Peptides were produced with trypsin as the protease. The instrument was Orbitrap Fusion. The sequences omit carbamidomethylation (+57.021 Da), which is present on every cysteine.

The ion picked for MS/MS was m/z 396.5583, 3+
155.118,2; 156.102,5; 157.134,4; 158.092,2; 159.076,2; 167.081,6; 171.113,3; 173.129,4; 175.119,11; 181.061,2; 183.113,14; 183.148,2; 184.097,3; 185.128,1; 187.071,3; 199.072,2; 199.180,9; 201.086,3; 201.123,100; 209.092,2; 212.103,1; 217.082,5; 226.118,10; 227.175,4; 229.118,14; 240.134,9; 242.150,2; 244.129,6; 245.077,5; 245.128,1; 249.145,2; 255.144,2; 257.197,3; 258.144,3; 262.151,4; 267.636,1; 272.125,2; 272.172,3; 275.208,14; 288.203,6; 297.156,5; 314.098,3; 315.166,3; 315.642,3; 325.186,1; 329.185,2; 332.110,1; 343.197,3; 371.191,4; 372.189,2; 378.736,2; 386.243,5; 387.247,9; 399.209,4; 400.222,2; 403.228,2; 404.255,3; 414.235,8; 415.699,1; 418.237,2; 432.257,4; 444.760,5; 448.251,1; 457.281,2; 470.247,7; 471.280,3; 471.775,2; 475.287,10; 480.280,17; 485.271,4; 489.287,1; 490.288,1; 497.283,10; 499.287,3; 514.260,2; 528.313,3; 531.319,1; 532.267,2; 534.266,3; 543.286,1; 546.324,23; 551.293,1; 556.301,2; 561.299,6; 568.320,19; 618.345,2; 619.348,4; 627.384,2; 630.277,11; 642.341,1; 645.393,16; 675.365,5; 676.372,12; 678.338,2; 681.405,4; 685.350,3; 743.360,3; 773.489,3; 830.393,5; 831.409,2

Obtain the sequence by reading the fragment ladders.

Precursor: m/z 396.5583; charge: 3+; neutral mass: 1186.653 Da.

The y series is read from the C-terminus and starts from water plus a proton (19.018):
y2 275.208: +256.190 = maybe K + K
y3 404.255: +129.047 = E
y4 475.287: +71.032 = A
y5 546.324: +71.037 = A
y6 645.393: +99.069 = V
y7 773.489: +128.096 = K
How far from the last y ion to MH+? 414.17 = a stretch of undetermined residues

From a start of one proton (1.007), the b ions read from the N-terminal end:
b2 229.118: +228.111 = a gap that could be D + L/I, or E + V, or M + P
b? 642.341: +413.223 = a stretch of undetermined residues

Between the cleavages of b 229.118 and y 773.489, by the precursor mass: 186.06 = a gap that could be W, or A + D, or E + G

Together the steps give {228.111}{186.06}KVAAE{256.190}, with each open stretch written as its mass.

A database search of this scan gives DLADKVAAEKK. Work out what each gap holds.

- DL: calculated 228.111, observed 228.111
- AD: calculated 186.064, observed 186.06
- KK: calculated 256.190, observed 256.190
Its calculated mass is 1186.656 Da, and the precursor gives 1186.653.

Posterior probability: 0.99
What each peak is: 157.134 int. LA-CO, 159.076 int. AD-CO, 171.113 int. VA, 185.128 int. LA, 187.071 int. AD, 201.086 int. AE, 201.123 a2, 229.118 b2, 240.134 int. EK-H2O, 242.150 int. VAA, 244.129 int. DK, 257.197 y2-H2O, 258.144 int. EK, 272.125 int. AAE, 275.208 y2, 315.166 int. ADK, 343.197 int. DKV, 371.191 int. VAAE, 378.736 y7-NH3²⁺, 386.243 y3-H2O, 387.247 y7²⁺, 400.222 int. AAEK, 404.255 y3, 414.235 int. ADKV, 444.760 y8²⁺, 457.281 y4-H2O, 475.287 y4, 480.280 y9²⁺, 528.313 y5-H2O, 546.324 y5, 627.384 y6-H2O, 642.341 b6, 645.393 y6, 773.489 y7
Another precursor seems to contribute: LDESLCAHSR, charge 3, m/z 396.52; its peaks: 175.119 y1, 262.151 y2, 399.209 y3, 470.247 y4, 630.277 y5, 743.360 y6, 830.393 y7